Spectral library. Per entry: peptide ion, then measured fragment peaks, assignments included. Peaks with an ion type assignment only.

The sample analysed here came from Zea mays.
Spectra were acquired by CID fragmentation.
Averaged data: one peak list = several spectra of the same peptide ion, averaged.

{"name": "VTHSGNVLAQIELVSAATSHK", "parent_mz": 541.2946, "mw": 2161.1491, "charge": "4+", "peakList": [[442.222, 0.09, "internal AQIE"], [472.245, 0.23, "y4+"], [543.279, 0.26, "y5+"], [568.278, 0.12, "a6+"], [596.271, 0.71, "b6+"], [614.318, 0.19, "y6+"], [625.318, 0.05, "b12++"], [633.332, 0.12, "y12-H2O++"], [667.338, 0.15, "a7+"], [695.338, 1.00, "b7+"], [701.347, 0.84, "y7+"], [782.403, 0.11, "y8-H2O+"], [800.414, 0.63, "y8+"], [808.423, 0.20, "b8+"], [862.425, 0.03, "b9-NH3+"], [879.464, 0.10, "b9+"], [913.487, 0.19, "y9+"], [1007.513, 0.09, "b10+"], [1042.536, 0.30, "y10+"], [1155.628, 0.12, "y11+"]]}
Probability: 0.99